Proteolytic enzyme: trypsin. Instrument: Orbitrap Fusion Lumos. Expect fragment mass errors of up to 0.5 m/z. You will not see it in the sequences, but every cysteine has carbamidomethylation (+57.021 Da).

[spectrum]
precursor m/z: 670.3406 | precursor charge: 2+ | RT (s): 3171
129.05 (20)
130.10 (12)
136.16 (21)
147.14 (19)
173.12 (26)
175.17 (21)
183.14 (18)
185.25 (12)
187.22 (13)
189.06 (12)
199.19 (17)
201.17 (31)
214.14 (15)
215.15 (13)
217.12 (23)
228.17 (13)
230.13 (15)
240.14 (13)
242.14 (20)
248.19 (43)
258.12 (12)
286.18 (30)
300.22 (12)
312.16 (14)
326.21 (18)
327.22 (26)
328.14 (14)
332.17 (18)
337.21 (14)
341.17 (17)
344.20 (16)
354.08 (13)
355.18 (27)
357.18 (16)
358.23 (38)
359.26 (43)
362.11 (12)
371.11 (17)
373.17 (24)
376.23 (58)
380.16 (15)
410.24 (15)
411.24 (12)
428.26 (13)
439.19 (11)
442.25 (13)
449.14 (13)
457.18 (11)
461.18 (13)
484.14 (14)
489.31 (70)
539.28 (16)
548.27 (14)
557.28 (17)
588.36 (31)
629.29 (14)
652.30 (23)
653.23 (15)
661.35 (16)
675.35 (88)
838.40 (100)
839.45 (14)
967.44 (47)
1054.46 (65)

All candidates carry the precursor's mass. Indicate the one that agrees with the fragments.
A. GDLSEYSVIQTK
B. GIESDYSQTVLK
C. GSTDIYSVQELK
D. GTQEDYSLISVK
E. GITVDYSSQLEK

Result: A, GDLSEYSVIQTK.

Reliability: 99%
Fragment assignments: 838.40 [y7] | 675.35 [y6] | 489.31 [y4] | 1054.46 [y9] | 376.23 [y3] | 967.44 [y8] | 248.19 [y2] | 358.23 [y3-H2O] | 588.36 [y5] | 286.18 [b3] | 355.18 [b4-H2O] | 173.12 [b2] | 373.17 [b4] | 136.16 [Imm-Y] | 129.05 [y1-H2O] | 147.14 [y1] | 661.35 [precursor-H2O^2+] | 230.13 [y2-H2O] | 484.14 [b5-H2O or y8^2+] | 839.45 [y7 isotope] | 258.12 [a3]